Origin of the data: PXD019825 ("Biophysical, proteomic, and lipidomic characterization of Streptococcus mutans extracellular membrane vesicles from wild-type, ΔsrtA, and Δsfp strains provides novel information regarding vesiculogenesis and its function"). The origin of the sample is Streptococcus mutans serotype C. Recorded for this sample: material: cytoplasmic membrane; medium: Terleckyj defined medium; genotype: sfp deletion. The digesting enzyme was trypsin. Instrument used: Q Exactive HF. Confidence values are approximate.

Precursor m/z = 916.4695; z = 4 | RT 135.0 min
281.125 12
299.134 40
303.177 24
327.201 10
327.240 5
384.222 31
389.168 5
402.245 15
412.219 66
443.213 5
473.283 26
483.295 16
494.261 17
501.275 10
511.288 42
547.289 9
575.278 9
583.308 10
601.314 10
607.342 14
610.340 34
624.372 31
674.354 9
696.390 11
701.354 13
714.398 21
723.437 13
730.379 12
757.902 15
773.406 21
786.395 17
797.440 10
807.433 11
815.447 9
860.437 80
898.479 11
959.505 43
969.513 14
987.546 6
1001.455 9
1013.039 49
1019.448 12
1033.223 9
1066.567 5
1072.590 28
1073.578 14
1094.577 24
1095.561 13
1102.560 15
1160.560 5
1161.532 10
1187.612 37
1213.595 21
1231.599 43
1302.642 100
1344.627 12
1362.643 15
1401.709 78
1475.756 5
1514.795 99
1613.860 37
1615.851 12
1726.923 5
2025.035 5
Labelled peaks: 303.177: y3 +GAR, 402.245: y4 +V, 473.283: y5 +A, 610.340: y6 +H, 773.406: y7 +Y, 860.437: y8 +S, 959.505: y9 +V, 1072.590: y10 +L, 1187.612: y11 +D, 1302.642: y12 +D, 1401.709: y13 +V, 701.354: y13^2, 1514.795: y14 +L, 757.902: y14^2, 1613.860: y15 +V, 807.433: y15^2, 1013.039: y19^2, 1094.577: y20^2 +Y, 601.314: b6, 714.398: b7 +L, 815.447: b8 +T, 1102.560: b11 +TAD, 1231.599: b12 +E, 1362.643: b13 +M, 583.308: b6-H2O, 696.390: b7-H2O, 797.440: b8-H2O, 898.479: b9-H2O, 969.513: b10-H2O, 1213.595: b12-H2O, 1344.627: b13-H2O, 281.125: int PSN-H2O, 299.134: int PSN, 327.201: int NLV, 389.168: int TETG, 412.219: int PSNL, 443.213: int LVDD, 511.288: int PSNLV, 624.372: int PSNLVL
Rank 1: VITETGLTTADEMLYPSNLVLVDDLVSYHAVGAR
Confidence in the match: 0.99
Mass error: -1.6 ppm
Explained intensity: 81%
Taxon: Streptococcus mutans
Precursor neutral mass: 3661.849 Da